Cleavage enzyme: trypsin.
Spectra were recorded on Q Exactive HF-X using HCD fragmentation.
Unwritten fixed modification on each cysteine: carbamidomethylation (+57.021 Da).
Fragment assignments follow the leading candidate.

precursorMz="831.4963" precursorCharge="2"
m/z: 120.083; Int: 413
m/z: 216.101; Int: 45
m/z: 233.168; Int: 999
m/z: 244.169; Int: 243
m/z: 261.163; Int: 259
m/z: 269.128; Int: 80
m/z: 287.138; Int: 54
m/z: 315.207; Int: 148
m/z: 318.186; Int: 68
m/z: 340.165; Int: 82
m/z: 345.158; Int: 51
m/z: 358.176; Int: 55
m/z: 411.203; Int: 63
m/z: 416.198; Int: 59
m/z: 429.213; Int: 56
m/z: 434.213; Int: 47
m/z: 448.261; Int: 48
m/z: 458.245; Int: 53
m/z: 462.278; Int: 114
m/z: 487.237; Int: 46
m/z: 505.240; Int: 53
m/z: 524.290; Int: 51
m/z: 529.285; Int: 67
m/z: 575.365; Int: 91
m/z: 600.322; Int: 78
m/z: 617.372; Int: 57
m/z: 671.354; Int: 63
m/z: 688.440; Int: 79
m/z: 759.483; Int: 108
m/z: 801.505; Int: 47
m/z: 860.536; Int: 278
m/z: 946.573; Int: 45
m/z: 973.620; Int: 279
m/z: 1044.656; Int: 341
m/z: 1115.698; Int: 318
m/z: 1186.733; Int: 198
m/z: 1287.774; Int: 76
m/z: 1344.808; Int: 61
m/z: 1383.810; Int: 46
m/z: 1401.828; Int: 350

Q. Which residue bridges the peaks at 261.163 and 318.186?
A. The two peaks differ by 57.023; this matches glycine (G), residue mass 57.021.

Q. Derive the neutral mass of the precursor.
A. A neutral mass of 1660.978 Da follows from (m/z − 1.00728) × 2.

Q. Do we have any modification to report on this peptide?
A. None.

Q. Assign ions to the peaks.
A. y2 = 244.17 | y3 = 315.21 | y4 = 462.28 | y5 = 575.37 | y6 = 688.44 | y7 = 759.48 | y8 = 860.54 | y9 = 973.62 | y10 = 1044.66 | y11 = 1115.70 | y12 = 1186.73 | y13 = 1287.77 | y14 = 1344.81 | y15 = 1401.83 | b2 = 261.16 | b3 = 318.19 | y15-H2O = 1383.81 | b5-H2O = 458.25 | b6-H2O = 529.29 | b7-H2O = 600.32 | b8-H2O = 671.35 | a2 = 233.17 | int GGT = 216.10 | int GGTA = 287.14 | Imm-F = 120.08

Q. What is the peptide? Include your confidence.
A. FIGGTAAAITALLFAPK (prob. 99%)

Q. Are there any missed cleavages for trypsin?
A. None.